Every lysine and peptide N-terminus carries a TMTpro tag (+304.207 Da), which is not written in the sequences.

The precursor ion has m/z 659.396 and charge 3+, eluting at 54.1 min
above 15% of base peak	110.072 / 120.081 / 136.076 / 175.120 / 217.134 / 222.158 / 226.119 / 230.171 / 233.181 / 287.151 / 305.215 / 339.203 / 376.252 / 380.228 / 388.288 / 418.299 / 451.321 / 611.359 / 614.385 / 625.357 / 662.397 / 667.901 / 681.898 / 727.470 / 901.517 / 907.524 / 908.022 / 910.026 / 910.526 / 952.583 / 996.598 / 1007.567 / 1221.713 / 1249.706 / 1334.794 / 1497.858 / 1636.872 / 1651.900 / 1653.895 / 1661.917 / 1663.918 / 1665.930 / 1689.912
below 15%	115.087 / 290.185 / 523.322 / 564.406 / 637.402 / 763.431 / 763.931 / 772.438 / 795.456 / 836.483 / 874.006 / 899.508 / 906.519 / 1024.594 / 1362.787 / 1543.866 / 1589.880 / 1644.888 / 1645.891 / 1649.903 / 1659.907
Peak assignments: 451.321 y1+ | 614.385 y2+ | 727.470 y3+ | 952.583 y5+ | 376.252 b1+ | 523.322 b2+ | 1024.594 b6+ | 1249.706 b8+ | 625.357 b8++ | 1362.787 b9+ | 681.898 b9++ | 763.431 b10++ | 662.397 b3-NH3+ | 380.228 b4-NH3++ | 906.519 b5-NH3+ | 1007.567 b6-NH3+ | 996.598 a6+ | 1221.713 a8+ | 1334.794 a9+ | 339.203 int. PQI | 120.081 Imm-F | 136.076 Imm-Y | 305.215 cleaved tag | 763.931 b10++ iso1
Sequences that fit:
1. AFRPFTPQIYK - 0.99
Theoretical neutral mass: 1975.1540 Da
From protein: Lipopolysaccharide-binding protein (Lbp, Q61805)
Residues: 320-330
Neutral mass: 1975.166 Da
Order not shown by the fragments: R3-T6, P7-Q8

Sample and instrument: Species: Mus musculus. Protease used: trypsin. Instrument: Orbitrap Exploris 480 (fragmentation by HCD).